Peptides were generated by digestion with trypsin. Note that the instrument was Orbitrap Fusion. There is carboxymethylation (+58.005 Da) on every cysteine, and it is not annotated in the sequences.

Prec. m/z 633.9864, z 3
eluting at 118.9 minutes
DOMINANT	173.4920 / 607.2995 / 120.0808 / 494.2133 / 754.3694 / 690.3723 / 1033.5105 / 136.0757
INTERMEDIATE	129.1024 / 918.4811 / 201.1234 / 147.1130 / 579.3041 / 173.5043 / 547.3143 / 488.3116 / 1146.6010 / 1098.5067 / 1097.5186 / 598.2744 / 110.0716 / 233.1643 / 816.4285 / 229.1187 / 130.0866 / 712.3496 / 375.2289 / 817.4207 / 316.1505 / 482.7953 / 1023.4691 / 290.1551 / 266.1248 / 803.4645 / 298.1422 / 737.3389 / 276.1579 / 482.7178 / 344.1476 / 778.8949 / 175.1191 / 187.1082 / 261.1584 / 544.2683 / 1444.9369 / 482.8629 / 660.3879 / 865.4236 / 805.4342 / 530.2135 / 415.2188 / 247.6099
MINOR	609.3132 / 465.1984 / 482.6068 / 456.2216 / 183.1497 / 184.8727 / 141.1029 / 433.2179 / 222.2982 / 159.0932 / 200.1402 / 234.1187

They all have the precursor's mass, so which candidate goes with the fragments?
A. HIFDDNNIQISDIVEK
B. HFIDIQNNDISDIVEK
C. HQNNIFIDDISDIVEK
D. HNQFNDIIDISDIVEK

HQNNIFIDDISDIVEK, labeled C. Matched b and y ions by option: 7 for A, 8 for B, 15 for C and 8 for D.

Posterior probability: 0.99
Fragment ions: y1 +K 147.1130 | y2 +E 276.1579 | y3 +V 375.2289 | y4 +I 488.3116 | y6 +SD 690.3723 | y7 +I 803.4645 | y8 +D 918.4811 | y9 +D 1033.5105 | y10 +I 1146.6010 | b2 +HQ 266.1248 | b4 +NN 494.2133 | b4++ 247.6099 | b5 +I 607.2995 | b6 +F 754.3694 | b9 +IDD 1097.5186 | y1-H2O 129.1024 | y1-NH3 130.0866 | b6-NH3 737.3389 | a5 579.3041 | int. IS 201.1234 | int. ID 229.1187 | int. DIS-H2O 298.1422 | int. DIS 316.1505 | int. IDD 344.1476 | int. SDIV 415.2188 | immonium H 110.0716 | immonium F 120.0808